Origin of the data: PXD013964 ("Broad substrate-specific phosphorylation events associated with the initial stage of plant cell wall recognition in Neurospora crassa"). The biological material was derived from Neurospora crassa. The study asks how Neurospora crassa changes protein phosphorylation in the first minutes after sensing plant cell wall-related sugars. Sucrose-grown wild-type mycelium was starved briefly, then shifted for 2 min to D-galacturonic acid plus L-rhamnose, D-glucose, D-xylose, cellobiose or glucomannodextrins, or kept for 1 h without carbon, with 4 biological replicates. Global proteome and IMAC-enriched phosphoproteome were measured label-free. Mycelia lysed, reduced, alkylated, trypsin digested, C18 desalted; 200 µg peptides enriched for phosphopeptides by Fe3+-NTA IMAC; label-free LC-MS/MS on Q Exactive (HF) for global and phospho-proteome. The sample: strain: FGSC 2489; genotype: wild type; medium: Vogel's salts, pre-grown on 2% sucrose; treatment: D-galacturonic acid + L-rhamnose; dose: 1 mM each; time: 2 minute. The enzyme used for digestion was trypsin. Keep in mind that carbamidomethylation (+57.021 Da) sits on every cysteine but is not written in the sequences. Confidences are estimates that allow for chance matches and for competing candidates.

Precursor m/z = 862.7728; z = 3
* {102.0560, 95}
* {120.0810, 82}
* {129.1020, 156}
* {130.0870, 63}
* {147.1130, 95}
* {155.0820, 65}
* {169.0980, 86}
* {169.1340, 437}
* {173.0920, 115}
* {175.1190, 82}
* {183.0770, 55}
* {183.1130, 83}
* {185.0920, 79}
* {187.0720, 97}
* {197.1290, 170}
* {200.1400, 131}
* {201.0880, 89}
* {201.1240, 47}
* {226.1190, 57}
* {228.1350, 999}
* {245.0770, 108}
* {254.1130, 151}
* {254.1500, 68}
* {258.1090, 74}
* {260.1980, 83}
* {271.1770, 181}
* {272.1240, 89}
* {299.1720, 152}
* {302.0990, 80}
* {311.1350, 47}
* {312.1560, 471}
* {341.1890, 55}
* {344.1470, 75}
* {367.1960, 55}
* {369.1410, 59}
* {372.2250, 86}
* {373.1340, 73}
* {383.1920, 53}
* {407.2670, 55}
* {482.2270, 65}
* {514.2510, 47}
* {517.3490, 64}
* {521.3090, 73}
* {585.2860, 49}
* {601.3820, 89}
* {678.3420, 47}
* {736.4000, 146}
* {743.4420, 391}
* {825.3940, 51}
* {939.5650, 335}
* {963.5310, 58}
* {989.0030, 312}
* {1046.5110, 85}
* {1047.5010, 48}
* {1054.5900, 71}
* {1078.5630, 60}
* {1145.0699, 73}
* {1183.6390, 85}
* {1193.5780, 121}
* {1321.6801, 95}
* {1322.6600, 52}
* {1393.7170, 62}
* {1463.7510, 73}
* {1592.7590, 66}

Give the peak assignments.
- 147.1130: y1 +K
- 260.1980: y2 +I
- 407.2670: y3 +F
- 521.3090: y4 +N
- 736.4000: y6 +SQ
- 963.5310: y8 +QV
- 1078.5630: y9 +D
- 1193.5780: y10 +D
- 1321.6801: y11 +K
- 1463.7510: y13 +AA
- 989.0030: y18^2
- 1046.5110: y19^2 +D
- 228.1350: b3 +GGL
- 299.1720: b4 +A
- 1393.7170: b15
- 129.1020: y1-H2O
- 130.0870: y1-NH3
- 200.1400: a3
- 271.1770: a4
- 254.1130: int PSS-H2O
- 272.1240: int PSS
- 312.1560: int PVD
- 383.1920: int APVD
- 514.2510: int PSSIE
- 585.2860: int PSSIEA
- 102.0560: imm. E
- 120.0810: imm. F

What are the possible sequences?
GGLAPVDPSSIEAAKDDQVSQNFIK
Match confidence: near certain, 99%

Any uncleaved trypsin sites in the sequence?
1; cleavage was missed after K15.